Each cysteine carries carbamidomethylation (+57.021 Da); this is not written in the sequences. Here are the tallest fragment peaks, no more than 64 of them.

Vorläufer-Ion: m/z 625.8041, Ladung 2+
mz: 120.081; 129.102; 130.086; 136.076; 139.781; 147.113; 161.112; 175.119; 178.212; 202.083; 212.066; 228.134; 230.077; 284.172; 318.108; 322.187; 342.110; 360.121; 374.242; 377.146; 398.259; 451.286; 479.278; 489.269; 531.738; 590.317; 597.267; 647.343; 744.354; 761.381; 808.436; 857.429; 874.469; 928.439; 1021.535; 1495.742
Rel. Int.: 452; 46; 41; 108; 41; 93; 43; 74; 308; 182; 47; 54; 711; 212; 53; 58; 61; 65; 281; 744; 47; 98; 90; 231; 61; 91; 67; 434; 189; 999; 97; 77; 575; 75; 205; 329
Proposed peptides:
* NDFLNGTN[Deamidated]GAVK, probability 99%
Mods: deamidation on N8; Mass error: -0.2 ppm; Share of listed intensity explained: 75%; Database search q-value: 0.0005; Measured neutral mass: 1249.594 Da; Order taken from the database: N1-D2, G9-V11
Fragment matches: 147.113 y1, 374.242 y4, 489.269 y5, 590.317 y6, 647.343 y7, 761.381 y8, 874.469 y9, 1021.535 y10, 230.077 b2, 377.146 b3, 129.102 y1-H2O, 130.086 y1-NH3, 744.354 y8-NH3, 857.429 y9-NH3, 212.066 b2-H2O, 360.121 b3-NH3, 202.083 a2, 228.134 internal LN, 120.081 imm F

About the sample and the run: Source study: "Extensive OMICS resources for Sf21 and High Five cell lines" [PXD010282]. The study covers Spodoptera frugiperda and Trichoplusia ni. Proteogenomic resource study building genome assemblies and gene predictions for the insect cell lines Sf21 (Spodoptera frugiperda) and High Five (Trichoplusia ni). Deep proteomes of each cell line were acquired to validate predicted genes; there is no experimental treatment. Recorded for this sample: strain: High Five; material: cells; extract: tryptic peptides, high pH reversed-phase prefractionated; method: MaxQuant Andromeda peak list, HCD FTMS. Digestion: trypsin. Peaks come from MaxQuant's processed lists, in which most multiply charged fragments are given as 1+.